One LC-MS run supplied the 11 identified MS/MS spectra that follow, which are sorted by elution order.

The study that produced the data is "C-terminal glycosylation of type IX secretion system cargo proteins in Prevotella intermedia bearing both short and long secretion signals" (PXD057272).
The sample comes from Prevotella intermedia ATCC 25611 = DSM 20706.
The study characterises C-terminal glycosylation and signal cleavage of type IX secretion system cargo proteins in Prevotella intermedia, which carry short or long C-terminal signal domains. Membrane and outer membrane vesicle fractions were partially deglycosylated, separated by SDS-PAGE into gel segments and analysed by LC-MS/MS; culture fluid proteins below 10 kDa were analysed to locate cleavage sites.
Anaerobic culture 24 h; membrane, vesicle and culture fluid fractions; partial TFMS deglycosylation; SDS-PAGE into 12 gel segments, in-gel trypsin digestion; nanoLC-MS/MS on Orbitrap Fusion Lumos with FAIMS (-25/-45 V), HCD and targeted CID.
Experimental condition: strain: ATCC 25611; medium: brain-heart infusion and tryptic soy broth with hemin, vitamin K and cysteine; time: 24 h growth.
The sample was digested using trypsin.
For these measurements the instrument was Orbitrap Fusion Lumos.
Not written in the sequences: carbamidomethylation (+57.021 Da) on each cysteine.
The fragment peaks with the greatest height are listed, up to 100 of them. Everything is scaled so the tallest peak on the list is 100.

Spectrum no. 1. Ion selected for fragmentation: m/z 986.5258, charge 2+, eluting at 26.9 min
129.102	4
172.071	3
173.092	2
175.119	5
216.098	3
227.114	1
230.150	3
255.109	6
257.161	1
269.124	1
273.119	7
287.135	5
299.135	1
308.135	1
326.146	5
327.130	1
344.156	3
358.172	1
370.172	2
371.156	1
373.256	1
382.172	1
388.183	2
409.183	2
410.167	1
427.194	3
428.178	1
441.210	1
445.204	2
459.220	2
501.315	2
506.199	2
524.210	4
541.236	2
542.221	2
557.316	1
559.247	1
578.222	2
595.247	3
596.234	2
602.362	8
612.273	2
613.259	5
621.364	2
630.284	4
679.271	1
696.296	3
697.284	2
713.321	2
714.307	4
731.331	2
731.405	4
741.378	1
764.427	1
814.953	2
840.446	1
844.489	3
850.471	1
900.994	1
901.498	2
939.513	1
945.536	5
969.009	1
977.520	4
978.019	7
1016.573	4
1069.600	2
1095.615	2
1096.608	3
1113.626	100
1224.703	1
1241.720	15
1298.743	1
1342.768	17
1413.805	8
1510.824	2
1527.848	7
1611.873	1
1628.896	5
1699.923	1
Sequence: GNTATNATKPATLETGAVVR, probability 0.99
PTMs: none | Precursor mass error: -0.7 ppm | Matched intensity: 86% | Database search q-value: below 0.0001 | Protein match: Elongation factor P (efp, A0A2A6EID5) | Species: Prevotella intermedia | Neutral mass: 1971.037 Da
Fragment matches:
mz,ion
175.119,y1 +R
373.256,y3 +VV
501.315,y5 +GA
602.362,y6 +T
731.405,y7 +E
844.489,y8 +L
945.536,y9 +T
1016.573,y10 +A
1113.626,y11 +P
557.316,y11++
1241.720,y12 +K
621.364,y12++
1342.768,y13 +T
1413.805,y14 +A
1527.848,y15 +N
764.427,y15++
1628.896,y16 +T
814.953,y16++
1699.923,y17 +A
850.471,y17++
900.994,y18++ +T
172.071,b2 +GN
273.119,b3 +T
344.156,b4 +A
445.204,b5 +T
559.247,b6 +N
630.284,b7 +A
731.331,b8 +T
257.161,y2-NH3
1095.615,y11-H2O
1096.608,y11-NH3
1224.703,y12-NH3
1510.824,y15-NH3
1611.873,y16-NH3
255.109,b3-H2O
326.146,b4-H2O
327.130,b4-NH3
427.194,b5-H2O
428.178,b5-NH3
541.236,b6-H2O
542.221,b6-NH3
612.273,b7-H2O
613.259,b7-NH3
713.321,b8-H2O
714.307,b8-NH3
977.520,p-H2O++
978.019,p-NH3++
173.092,int(TA)
216.098,int(NT)
230.150,int(TK)
269.124,int(NTA-H2O)
287.135,int(NTA)
358.172,int(ATNA)
388.183,int(NTAT)
901.498,y18++ 13C

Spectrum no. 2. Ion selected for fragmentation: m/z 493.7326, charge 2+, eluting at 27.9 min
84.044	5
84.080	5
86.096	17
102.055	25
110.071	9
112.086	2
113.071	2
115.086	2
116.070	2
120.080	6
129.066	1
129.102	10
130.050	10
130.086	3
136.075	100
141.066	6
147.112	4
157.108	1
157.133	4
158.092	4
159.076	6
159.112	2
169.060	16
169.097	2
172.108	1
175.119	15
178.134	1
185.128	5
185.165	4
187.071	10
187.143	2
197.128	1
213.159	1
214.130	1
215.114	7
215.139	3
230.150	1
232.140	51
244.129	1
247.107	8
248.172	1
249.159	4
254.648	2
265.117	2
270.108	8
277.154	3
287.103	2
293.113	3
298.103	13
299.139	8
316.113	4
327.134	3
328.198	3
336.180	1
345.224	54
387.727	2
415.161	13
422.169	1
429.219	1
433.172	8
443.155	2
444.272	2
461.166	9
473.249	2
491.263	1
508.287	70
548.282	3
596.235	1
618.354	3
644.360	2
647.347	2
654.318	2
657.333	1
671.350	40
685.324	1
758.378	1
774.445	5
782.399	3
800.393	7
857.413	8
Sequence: EGEYYIGR, probability 0.99
PTMs: none | Precursor mass error: +0.1 ppm | Matched intensity: 76% | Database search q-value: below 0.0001 | Protein match: Ribosomal protein uS12 methylthiotransferase RimO (rimO, A0A2G8I1V4) | Species: Prevotella intermedia | Neutral mass: 985.451 Da
Fragment matches:
mz,ion
175.119,y1 +R
232.140,y2 +G
345.224,y3 +I
508.287,y4 +Y
254.648,y4++
671.350,y5 +Y
336.180,y5++
800.393,y6 +E
857.413,y7 +G
187.071,b2 +EG
316.113,b3 +E
157.108,y1-H2O
158.092,y1-NH3
214.130,y2-H2O
215.114,y2-NH3
328.198,y3-NH3
491.263,y4-NH3
654.318,y5-NH3
169.060,b2-H2O
298.103,b3-H2O
461.166,b4-H2O
102.055,a1
159.076,a2
249.159,int(YI-CO)
265.117,int(EY-CO)
277.154,int(YI)
293.113,int(EY)
299.139,int(YY-CO)
327.134,int(YY)
84.044,Imm-E-H2O
86.096,Imm-L/I
112.086,Imm-R-NH3
136.075,Imm-Y

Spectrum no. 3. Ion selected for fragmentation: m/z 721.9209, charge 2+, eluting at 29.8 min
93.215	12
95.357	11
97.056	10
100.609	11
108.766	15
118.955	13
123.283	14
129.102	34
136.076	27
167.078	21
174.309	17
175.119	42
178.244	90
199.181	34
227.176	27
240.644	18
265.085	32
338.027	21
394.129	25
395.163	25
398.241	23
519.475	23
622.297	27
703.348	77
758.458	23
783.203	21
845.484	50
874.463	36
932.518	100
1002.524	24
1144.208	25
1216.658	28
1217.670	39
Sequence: LLGNLSSSSAPLKR, probability 0.90
PTMs: none | Precursor mass error: +1.4 ppm | Matched intensity: 37% | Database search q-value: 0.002 | Neutral mass: 1441.827 Da
Fragment matches:
mz,ion
175.119,y1 +R
758.458,y7
845.484,y8 +S
932.518,y9 +S
1216.658,y12 +GNL
227.176,b2 +LL
398.241,b4 +GN
199.181,a2
1217.670,y12 13C

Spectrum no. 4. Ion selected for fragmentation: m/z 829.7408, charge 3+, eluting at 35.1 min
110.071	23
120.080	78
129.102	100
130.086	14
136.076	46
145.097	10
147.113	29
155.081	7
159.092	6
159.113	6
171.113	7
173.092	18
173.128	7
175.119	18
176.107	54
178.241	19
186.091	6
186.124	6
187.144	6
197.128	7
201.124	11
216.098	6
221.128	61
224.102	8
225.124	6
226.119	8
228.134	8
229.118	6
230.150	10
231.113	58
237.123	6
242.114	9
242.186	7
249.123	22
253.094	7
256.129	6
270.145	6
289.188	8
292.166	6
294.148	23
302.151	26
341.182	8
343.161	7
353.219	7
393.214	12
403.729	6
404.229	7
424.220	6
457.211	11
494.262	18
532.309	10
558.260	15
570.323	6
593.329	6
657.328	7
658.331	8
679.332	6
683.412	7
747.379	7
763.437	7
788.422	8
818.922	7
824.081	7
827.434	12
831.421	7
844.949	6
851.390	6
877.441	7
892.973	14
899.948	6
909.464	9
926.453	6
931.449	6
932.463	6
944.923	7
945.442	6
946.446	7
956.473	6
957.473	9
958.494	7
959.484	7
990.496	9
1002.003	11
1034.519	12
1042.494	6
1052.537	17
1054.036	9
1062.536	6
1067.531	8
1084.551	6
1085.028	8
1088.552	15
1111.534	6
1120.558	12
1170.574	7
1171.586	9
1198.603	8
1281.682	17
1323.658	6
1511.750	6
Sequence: FTATSVEDYKFNKEGIVTYM[Oxidation]K, probability 0.99
PTMs: oxidation on M20 | Precursor mass error: -1.3 ppm | Matched intensity: 50% | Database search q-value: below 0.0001 | Neutral mass: 2486.201 Da
Fragment matches:
mz,ion
147.113,y1 +K
294.148,y2 +M[Oxidation]
457.211,y3 +Y
558.260,y4 +T
657.328,y5 +V
827.434,y7 +GI
956.473,y8 +E
1198.603,y10 +NK
818.922,y13++ +YKF
990.496,y16++ +VED
1170.574,y20++
249.123,b2 +FT
129.102,y1-H2O
130.086,y1-NH3
230.150,y2-CH4SO
393.214,y3-CH4SO
494.262,y4-CH4SO
593.329,y5-CH4SO
763.437,y7-CH4SO
1067.531,y9-NH3
1281.682,y11-CH4SO
958.494,y16-CH4SO++
1111.534,y19-NH3++
231.113,b2-H2O
302.151,b3-H2O
221.128,a2
292.166,a3
120.080,Imm-F
136.076,Imm-Y

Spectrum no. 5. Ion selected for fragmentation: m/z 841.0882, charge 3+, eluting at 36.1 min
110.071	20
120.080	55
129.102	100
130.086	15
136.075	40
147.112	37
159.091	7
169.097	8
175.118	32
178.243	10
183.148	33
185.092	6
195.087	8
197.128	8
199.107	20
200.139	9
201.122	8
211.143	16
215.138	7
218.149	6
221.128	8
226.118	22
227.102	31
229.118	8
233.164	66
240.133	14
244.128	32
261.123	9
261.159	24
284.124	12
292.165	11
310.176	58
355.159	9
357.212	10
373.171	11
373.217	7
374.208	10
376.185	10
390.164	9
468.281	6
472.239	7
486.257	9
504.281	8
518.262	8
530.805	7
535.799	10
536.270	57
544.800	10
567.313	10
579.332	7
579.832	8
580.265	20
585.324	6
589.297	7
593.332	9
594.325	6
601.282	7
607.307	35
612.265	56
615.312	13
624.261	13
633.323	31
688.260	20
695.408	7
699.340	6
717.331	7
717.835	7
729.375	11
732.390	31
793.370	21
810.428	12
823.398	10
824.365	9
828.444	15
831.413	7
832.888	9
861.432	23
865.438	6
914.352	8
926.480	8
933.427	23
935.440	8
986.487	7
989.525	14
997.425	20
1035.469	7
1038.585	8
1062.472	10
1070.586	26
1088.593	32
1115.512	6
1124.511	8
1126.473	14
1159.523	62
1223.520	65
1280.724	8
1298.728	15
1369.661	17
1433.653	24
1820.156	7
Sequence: FLEKEVEKVPLPDGM[Oxidation]GEAPEYK, probability 0.90
PTMs: oxidation on M15 | Precursor mass error: -1.2 ppm | Matched intensity: 36% | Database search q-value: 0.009 | Protein match: DEAD/DEAH box helicase (CTI18_08125, A0A2G8ICV0) | Species: Prevotella intermedia | Neutral mass: 2520.243 Da
Fragment matches:
mz,ion
147.112,y1 +K
310.176,y2 +Y
536.270,y4 +PE
607.307,y5 +A
793.370,y7 +GE
997.425,y9 +GM[Oxidation]
261.159,b2 +FL
129.102,y1-H2O
130.086,y1-NH3
292.165,y2-H2O
518.262,y4-H2O
589.297,y5-H2O
933.427,y9-CH4SO
729.375,b6-NH3
233.164,a2
355.159,int(GEAP)
357.212,int(KEV)
390.164,int(PEY)
486.257,int(EKEV)
120.080,Imm-F
136.075,Imm-Y

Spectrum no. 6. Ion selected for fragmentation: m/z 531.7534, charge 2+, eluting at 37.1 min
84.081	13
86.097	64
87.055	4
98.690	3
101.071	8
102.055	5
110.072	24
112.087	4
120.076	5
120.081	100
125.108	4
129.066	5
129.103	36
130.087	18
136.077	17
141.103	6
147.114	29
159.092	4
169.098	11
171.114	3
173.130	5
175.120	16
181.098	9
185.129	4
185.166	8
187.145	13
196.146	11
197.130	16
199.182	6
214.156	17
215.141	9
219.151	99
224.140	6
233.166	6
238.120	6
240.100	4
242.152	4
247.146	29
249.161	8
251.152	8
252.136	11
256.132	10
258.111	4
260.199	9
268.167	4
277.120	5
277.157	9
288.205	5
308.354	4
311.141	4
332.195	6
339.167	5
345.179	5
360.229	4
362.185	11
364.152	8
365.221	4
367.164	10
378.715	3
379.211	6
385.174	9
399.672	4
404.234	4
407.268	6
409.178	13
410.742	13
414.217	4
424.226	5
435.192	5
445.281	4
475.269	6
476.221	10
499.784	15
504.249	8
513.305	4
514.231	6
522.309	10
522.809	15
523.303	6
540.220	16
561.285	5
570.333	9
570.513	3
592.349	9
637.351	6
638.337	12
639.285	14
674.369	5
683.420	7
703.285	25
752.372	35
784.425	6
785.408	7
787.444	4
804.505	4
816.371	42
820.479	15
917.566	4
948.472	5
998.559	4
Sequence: FVLYMM[Oxidation]DK, probability 0.98
PTMs: oxidation on M6 | Precursor mass error: -0.3 ppm | Matched intensity: 49% | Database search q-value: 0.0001 | Neutral mass: 1061.492 Da
Fragment matches:
mz,ion
147.114,y1 +K
409.178,y3 +M[Oxidation]D
540.220,y4 +M
703.285,y5 +Y
816.371,y6 +L
247.146,b2 +FV
360.229,b3 +L
129.103,y1-H2O
130.087,y1-NH3
345.179,y3-CH4SO
476.221,y4-CH4SO
639.285,y5-CH4SO
752.372,y6-CH4SO
219.151,a2
84.081,Imm-K-NH3
86.097,Imm-L/I
120.081,Imm-F
136.077,Imm-Y
Looks chimeric with: QIHLYFLK, charge 2, m/z 531.31; its peaks: b2 242.152, y2 260.199, b3 379.211, y3 407.268, y4 570.333, y5 683.420, y6 820.479

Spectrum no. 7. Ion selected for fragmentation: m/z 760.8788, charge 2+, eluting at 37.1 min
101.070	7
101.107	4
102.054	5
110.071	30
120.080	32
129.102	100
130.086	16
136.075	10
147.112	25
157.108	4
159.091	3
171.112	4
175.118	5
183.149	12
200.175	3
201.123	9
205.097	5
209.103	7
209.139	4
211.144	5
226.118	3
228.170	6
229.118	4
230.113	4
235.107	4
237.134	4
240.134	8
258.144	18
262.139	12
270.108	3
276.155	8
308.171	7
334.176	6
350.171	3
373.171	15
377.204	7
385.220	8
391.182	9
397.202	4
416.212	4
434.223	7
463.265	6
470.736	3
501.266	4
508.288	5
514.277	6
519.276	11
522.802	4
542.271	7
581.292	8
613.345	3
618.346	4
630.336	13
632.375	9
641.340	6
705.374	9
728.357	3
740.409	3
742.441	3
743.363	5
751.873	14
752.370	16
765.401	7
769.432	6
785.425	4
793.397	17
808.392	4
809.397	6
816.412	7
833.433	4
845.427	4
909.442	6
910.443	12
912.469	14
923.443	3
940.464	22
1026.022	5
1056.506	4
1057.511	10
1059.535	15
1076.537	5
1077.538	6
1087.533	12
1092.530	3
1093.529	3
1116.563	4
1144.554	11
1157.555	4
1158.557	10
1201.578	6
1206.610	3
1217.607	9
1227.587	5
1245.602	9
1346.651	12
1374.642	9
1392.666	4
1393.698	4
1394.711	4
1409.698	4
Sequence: RPTFQYFFGTEK, probability 0.99
PTMs: none | Precursor mass error: -1.9 ppm | Matched intensity: 54% | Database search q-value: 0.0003 | Neutral mass: 1519.743 Da
Fragment matches:
mz,ion
147.112,y1 +K
276.155,y2 +E
377.204,y3 +T
434.223,y4 +G
581.292,y5 +F
728.357,y6 +F
630.336,b5
793.397,b6 +Y
397.202,b6++
940.464,b7 +F
470.736,b7++
1087.533,b8 +F
1144.554,b9 +G
1245.602,b10 +T
1374.642,b11 +E
129.102,y1-H2O
130.086,y1-NH3
258.144,y2-H2O
416.212,y4-H2O
237.134,b2-NH3
923.443,b7-NH3
1227.587,b10-H2O
765.401,a6
912.469,a7
1059.535,a8
1116.563,a9
1217.607,a10
1346.651,a11
751.873,p-H2O++
752.370,p-NH3++
101.070,Imm-Q
101.107,Imm-K
102.054,Imm-E
120.080,Imm-F
136.075,Imm-Y
Looks chimeric with: MTQTFTANDFSVR, charge 2, m/z 759.35; its peaks: y1 175.118, y4 508.288, y7 808.392, y8 909.442, y9 1056.506, y10 1157.555

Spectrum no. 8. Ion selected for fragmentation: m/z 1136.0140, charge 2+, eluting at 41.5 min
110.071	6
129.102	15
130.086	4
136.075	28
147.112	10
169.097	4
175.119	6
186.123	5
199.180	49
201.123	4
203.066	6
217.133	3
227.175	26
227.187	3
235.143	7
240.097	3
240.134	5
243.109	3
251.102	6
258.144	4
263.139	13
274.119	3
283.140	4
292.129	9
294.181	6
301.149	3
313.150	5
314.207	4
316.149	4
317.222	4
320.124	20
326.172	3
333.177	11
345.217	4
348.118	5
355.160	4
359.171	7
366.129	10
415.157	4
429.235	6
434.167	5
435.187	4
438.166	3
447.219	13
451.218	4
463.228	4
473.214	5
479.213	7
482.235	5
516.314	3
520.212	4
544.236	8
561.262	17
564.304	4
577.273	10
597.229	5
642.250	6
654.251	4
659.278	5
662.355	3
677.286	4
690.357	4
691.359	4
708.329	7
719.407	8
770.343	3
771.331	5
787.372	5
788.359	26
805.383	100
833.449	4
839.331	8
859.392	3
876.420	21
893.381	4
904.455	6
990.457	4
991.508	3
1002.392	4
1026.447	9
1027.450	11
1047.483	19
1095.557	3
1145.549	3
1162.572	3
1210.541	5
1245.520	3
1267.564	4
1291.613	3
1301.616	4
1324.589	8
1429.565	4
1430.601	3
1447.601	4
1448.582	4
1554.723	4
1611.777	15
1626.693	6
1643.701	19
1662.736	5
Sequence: LISDYHEVGGYGNASFNNGEK, probability 0.90
PTMs: none | Precursor mass error: -4.6 ppm | Matched intensity: 30% | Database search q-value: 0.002 | Neutral mass: 2270.013 Da
Fragment matches:
mz,ion
147.112,y1 +K
333.177,y3 +GE
447.219,y4 +N
561.262,y5 +N
708.329,y6 +F
227.175,b2 +LI
314.207,b3 +S
429.235,b4 +D
129.102,y1-H2O
130.086,y1-NH3
258.144,y2-H2O
316.149,y3-NH3
544.236,y5-NH3
199.180,a2
243.109,int(GNA)
348.118,int(SDY-H2O)
366.129,int(SDY)
415.157,int(NNGE)
479.213,int(ISDY)
110.071,Imm-H
136.075,Imm-Y

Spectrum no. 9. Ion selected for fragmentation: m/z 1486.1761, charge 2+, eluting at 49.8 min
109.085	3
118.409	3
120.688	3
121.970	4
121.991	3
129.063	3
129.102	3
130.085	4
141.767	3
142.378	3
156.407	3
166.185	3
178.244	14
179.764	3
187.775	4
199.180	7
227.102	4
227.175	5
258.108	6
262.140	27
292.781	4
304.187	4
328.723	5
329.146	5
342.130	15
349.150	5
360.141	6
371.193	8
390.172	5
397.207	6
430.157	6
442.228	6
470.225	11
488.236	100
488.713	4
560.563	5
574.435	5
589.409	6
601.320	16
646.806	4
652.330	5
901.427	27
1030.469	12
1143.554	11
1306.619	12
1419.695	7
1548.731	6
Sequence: LIEGAANYDDDVM[Oxidation]ELYLEGQDIPEDK, probability 0.90
PTMs: oxidation on M13 | Precursor mass error: +1.6 ppm | Matched intensity: 74% | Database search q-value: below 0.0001 | Protein match: Elongation factor G (fusA, A0A0S3UJJ2) | Species: Prevotella intermedia | Neutral mass: 2970.338 Da
Fragment matches:
mz,ion
262.140,y2 +DK
488.236,y4 +PE
601.320,y5 +I
901.427,y8 +GQD
1030.469,y9 +E
1143.554,y10 +L
1306.619,y11 +Y
1419.695,y12 +L
1548.731,y13 +E
227.175,b2 +LI
129.102,y1-H2O
130.085,y1-NH3
470.225,y4-H2O
652.330,b7-NH3
199.180,a2
227.102,int(PE)
258.108,int(EGA)
329.146,int(EGAA)
342.130,int(PED)
349.150,int(ANY)
371.193,int(IEGA)
390.172,int(M[Oxidation]EL)
430.157,int(EGQD)

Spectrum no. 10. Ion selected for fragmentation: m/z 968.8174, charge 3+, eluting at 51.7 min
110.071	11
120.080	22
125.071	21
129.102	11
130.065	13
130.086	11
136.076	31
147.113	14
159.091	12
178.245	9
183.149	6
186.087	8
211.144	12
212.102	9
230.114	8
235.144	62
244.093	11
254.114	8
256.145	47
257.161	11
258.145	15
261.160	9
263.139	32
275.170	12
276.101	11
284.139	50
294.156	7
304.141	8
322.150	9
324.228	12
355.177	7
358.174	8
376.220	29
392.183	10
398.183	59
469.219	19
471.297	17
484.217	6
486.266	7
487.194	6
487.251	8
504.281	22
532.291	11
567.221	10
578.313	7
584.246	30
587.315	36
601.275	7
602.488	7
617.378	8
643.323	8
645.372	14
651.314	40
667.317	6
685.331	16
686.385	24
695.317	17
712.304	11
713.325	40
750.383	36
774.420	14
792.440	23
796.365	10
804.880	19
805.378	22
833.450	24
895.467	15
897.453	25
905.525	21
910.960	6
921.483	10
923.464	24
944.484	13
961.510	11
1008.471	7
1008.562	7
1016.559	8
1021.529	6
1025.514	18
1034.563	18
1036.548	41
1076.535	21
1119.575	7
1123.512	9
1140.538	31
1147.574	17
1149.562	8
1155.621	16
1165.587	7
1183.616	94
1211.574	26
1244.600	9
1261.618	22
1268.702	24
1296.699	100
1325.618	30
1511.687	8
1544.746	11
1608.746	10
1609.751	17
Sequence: YVEPSHPILFLPWNADQFVM[Oxidation]QTQK, probability 0.99
PTMs: oxidation on M20 | Precursor mass error: -0.4 ppm | Matched intensity: 84% | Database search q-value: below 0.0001 | Neutral mass: 2903.430 Da
Fragment matches:
mz,ion
147.113,y1 +K
275.170,y2 +Q
376.220,y3 +T
504.281,y4 +Q
651.314,y5 +M[Oxidation]
750.383,y6 +V
897.453,y7 +F
1025.514,y8 +Q
1140.538,y9 +D
1211.574,y10 +A
1325.618,y11 +N
1511.687,y12 +W
1608.746,y13 +P
804.880,y13++
263.139,b2 +YV
392.183,b3 +E
713.325,b6 +PSH
923.464,b8 +PI
1036.548,b9 +L
1183.616,b10 +F
1296.699,b11 +L
129.102,y1-H2O
130.086,y1-NH3
257.161,y2-H2O
258.145,y2-NH3
486.266,y4-H2O
487.251,y4-NH3
587.315,y5-CH4SO
686.385,y6-CH4SO
833.450,y7-CH4SO
961.510,y8-CH4SO
1076.535,y9-CH4SO
1123.512,y9-NH3
1147.574,y10-CH4SO
1261.618,y11-CH4SO
1544.746,y13-CH4SO
796.365,y13-NH3++
695.317,b6-H2O
235.144,a2
685.331,a6
895.467,a8
1155.621,a10
1268.702,a11
183.149,int(PI-CO)
186.087,int(NA)
211.144,int(PI)
212.102,int(QT-H2O)
230.114,int(QT)
244.093,int(DQ)
256.145,int(PW-CO)
261.160,int(LF)
276.101,int(M[Oxidation]Q)
284.139,int(PW)
304.141,int(PSH-H2O)
322.150,int(PSH)
324.228,int(PIL)
358.174,int(QTQ)
398.183,int(PWN)
469.219,int(PWNA)
471.297,int(PILF)
487.194,int(WNAD)
532.291,int(PSHPI)
584.246,int(PWNAD)
645.372,int(PSHPIL)
712.304,int(PWNADQ)
110.071,Imm-H
120.080,Imm-F
136.076,Imm-Y
159.091,Imm-W
805.378,y13++ 13C
1609.751,y13 13C

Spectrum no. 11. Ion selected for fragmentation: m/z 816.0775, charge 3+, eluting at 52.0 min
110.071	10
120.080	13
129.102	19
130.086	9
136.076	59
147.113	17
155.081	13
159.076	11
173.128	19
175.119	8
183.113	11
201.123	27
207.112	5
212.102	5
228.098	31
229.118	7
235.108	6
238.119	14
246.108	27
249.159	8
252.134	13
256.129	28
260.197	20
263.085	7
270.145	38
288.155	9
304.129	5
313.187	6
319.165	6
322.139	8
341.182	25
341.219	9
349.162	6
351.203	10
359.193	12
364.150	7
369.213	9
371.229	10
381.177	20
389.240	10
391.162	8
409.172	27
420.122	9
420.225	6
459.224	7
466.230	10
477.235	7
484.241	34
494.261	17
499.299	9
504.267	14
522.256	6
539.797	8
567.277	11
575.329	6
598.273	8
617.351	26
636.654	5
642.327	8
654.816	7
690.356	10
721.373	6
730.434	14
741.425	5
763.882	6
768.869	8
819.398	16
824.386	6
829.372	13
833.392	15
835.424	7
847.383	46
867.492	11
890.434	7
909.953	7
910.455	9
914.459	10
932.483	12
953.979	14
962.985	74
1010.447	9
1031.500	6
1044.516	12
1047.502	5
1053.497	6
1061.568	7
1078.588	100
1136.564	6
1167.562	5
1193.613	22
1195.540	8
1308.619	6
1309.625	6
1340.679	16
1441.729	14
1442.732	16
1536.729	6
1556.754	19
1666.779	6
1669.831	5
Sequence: ISSAYPGTLDTFDPNHILDEIK, probability 0.99
PTMs: none | Precursor mass error: +1.8 ppm | Matched intensity: 72% | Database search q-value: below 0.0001 | Neutral mass: 2445.211 Da
Fragment matches:
mz,ion
147.113,y1 +K
260.197,y2 +I
389.240,y3 +E
504.267,y4 +D
617.351,y5 +L
730.434,y6 +I
867.492,y7 +H
1078.588,y9 +PN
539.797,y9++
1193.613,y10 +D
1340.679,y11 +F
1441.729,y12 +T
721.373,y12++
1556.754,y13 +D
1669.831,y14 +L
835.424,y14++
914.459,y16++ +GT
962.985,y17++ +P
1044.516,y18++ +Y
201.123,b2 +IS
288.155,b3 +S
359.193,b4 +A
522.256,b5 +Y
129.102,y1-H2O
130.086,y1-NH3
371.229,y3-H2O
1061.568,y9-NH3
953.979,y17-H2O++
183.113,b2-H2O
270.145,b3-H2O
341.182,b4-H2O
173.128,a2
494.261,a5
155.081,int(PG)
159.076,int(SA)
207.112,int(AY-CO)
212.102,int(PN)
228.098,int(SSA-H2O)
229.118,int(LD)
235.108,int(AY)
238.119,int(PGT-H2O)
246.108,int(SSA)
256.129,int(PGT)
304.129,int(SAY-H2O)
322.139,int(SAY)
349.162,int(PNH)
364.150,int(DTF)
369.213,int(PGTL)
409.172,int(SSAY)
477.235,int(LDTF)
484.241,int(PGTLD)
575.329,int(PNHIL)
690.356,int(PNHILD)
110.071,Imm-H
120.080,Imm-F
136.076,Imm-Y
1442.732,y12 13C